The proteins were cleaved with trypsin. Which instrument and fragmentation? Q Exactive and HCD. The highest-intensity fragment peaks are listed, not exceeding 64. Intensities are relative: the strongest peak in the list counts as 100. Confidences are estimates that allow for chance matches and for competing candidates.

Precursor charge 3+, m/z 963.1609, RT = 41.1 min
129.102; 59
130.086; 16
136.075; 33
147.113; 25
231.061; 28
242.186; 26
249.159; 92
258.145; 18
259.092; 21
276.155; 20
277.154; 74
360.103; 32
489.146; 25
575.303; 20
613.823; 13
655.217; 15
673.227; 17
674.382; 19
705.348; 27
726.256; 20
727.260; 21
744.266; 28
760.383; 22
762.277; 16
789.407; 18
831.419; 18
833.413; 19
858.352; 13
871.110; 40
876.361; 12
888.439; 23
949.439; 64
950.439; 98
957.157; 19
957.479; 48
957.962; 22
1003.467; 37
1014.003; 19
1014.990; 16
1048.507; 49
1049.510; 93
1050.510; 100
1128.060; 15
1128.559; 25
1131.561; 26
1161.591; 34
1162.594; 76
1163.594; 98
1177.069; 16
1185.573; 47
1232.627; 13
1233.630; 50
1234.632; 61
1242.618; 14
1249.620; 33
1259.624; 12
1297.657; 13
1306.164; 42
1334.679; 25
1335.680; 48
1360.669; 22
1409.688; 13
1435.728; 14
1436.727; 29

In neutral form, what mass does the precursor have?
2886.461 Da = 3 × (m/z − 1.00728).

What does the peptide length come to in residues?
25 residues in total.

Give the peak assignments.
a2 249.159; b2 277.154; y1-H2O 129.102; b22-NH3(2+) 1233.630; y21(2+) 1185.573; y23(2+) 1306.164; y23(3+) 871.110; y9 1003.467; imm. Y 136.075; y22(2+) 1249.620; y10 1131.561; y1 147.113; y20(2+) 13C 1128.559; y8 888.439; y12 1360.669; y7 760.383; y2 276.155; y5 575.303; y18(2+) 1014.003; precursor-H2O(3+) 957.157; y22(3+) 833.413; y15(2+) 831.419; y2-H2O 258.145; y1-NH3 130.086; y20(2+) 1128.060; b10(2+) 613.823; b23-H2O(2+) 1297.657; y11 1259.624

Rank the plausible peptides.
{"YILKDDILHDTSLTQKDQGQGLEEK": "99%"}